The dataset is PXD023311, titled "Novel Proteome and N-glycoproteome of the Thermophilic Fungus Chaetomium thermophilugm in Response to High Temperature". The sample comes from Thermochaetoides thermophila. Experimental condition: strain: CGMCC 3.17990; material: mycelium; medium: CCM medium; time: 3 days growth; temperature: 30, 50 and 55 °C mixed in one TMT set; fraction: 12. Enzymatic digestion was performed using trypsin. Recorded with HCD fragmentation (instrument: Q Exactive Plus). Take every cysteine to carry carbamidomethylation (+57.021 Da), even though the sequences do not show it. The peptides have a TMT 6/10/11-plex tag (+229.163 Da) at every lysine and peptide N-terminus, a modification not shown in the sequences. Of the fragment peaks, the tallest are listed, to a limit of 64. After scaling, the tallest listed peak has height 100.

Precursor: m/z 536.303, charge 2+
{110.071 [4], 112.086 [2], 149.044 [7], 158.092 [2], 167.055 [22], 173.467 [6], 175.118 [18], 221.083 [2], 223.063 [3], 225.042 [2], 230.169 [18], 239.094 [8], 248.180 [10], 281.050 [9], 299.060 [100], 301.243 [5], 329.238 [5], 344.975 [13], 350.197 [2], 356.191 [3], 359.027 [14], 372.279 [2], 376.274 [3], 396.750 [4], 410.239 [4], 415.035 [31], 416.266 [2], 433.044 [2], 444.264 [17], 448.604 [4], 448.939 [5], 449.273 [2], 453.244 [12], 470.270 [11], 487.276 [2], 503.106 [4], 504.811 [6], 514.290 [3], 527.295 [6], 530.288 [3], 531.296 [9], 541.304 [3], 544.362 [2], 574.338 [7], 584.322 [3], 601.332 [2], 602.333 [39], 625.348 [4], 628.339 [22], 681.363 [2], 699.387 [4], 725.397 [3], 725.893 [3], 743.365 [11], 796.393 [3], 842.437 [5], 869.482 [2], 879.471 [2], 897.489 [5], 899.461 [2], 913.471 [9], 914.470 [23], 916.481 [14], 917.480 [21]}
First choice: VDSAPPTR 99%
Calculated mass: 1070.5923 Da | Intensity explained: 36% | Organism: Chaetomium thermophilum | Stretches of unproven order: P6-T7
Fragment assignments:
112.086,Imm-R-17
158.092,y1-17
175.118,y1
230.169,whole tag
301.243,a1
329.238,b1
356.191,y3-17
416.266,a2
444.264,b2
453.244,y4-17
470.270,y4
527.295,precursor-18^2+
531.296,b3
541.304,y5
574.338,a4
584.322,b4-18
602.333,b4
628.339,y6
699.387,b5
743.365,y7
879.471,b7-18
897.489,b7